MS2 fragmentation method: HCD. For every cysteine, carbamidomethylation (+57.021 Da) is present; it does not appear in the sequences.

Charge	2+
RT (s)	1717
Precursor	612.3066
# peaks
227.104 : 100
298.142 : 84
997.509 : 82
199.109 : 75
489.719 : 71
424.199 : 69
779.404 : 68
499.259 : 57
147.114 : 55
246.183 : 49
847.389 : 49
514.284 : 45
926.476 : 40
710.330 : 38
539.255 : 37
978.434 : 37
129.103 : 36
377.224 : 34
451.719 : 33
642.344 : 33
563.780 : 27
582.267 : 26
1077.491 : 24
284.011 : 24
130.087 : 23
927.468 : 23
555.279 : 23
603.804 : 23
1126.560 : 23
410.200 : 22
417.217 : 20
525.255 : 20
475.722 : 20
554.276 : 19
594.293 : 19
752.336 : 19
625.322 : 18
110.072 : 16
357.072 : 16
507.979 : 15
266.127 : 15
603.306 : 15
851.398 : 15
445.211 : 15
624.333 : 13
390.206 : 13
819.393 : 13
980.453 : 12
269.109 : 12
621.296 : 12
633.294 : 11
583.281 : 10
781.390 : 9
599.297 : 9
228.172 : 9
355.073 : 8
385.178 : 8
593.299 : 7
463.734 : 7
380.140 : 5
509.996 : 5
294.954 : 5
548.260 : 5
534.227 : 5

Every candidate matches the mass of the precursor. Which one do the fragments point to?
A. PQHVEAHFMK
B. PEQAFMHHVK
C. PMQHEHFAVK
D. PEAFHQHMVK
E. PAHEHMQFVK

D

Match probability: 0.99
Annotated peaks: 110.072 = imm. H, 129.103 = y1-H2O, 130.087 = y1-NH3, 147.114 = y1, 199.109 = a2, 227.104 = b2, 228.172 = y2-H2O, 246.183 = y2, 266.127 = internal HQ, 269.109 = internal HM, 298.142 = b3, 377.224 = y3, 390.206 = y6^2, 417.217 = a4, 424.199 = b7^2, 445.211 = b4, 489.719 = b8^2, 499.259 = y8^2, 514.284 = y4, 534.227 = internal HQHM, 539.255 = b9^2, 554.276 = a5, 563.780 = y9^2, 582.267 = b5, 603.306 = parent-H2O^2, 625.322 = y5-NH3, 642.344 = y5, 710.330 = b6, 779.404 = y6, 819.393 = a7, 847.389 = b7, 926.476 = y7, 978.434 = b8, 997.509 = y8, 1077.491 = b9, 1126.560 = y9